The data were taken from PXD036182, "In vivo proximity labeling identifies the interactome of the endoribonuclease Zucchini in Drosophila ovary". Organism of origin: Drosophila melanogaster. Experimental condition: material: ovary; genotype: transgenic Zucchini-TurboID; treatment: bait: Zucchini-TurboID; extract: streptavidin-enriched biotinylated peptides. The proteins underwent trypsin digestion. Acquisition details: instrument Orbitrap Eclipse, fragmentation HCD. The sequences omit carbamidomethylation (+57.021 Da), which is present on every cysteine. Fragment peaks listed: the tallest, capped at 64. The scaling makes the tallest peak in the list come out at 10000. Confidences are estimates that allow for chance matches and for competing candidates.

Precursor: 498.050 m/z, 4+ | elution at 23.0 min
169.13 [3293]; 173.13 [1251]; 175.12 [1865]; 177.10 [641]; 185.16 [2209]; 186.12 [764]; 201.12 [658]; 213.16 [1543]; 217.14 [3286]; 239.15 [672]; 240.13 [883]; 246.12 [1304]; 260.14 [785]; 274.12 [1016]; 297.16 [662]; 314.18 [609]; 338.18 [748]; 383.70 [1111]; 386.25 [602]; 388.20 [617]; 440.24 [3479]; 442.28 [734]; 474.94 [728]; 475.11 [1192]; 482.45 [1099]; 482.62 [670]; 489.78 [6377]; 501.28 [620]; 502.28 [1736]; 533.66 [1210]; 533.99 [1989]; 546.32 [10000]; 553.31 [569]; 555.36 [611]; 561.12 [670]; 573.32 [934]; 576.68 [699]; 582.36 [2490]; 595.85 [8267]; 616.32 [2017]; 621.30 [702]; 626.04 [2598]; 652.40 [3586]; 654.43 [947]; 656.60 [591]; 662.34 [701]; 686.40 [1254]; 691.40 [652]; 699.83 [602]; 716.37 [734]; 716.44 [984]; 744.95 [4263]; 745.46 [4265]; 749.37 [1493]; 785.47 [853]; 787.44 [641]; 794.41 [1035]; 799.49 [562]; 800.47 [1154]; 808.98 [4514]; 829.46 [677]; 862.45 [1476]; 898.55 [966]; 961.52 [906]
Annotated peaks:
y1 175.12
y7++ 383.70
y8++ 440.24
y9++ 489.78
y10++ 546.32
y11++ 595.85
y12++ 652.40
y13++ 716.44
y14++ 744.95
y15++ 808.98
y16+++ 582.36
y17+++ 626.04
b4 501.28
b6 686.40
b7 799.49
b8 898.55
y6-NH3 662.34
y7-NH3 749.37
y8-NH3 862.45
y9-NH3 961.52
y15-NH3++ 800.47
a2 217.14
internal LS-CO 173.13
internal IV-CO 185.16
internal GK 186.12
internal LS 201.12
internal IV 213.16
internal MK 260.14
internal KQG 314.18
internal MKQ 388.20
internal KQGK 442.28
y14++ isotope 745.46
Proposed sequence: IMKQGKIVIVLSGRYAGR
Confidence: 99%
Modifications: none
Chemical formula: C89H157N27O22S
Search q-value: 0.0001
Protein's organism: Drosophila melanogaster
Precursor neutral mass: 1988.171 Da
Residues the ladder does not order: S12-G17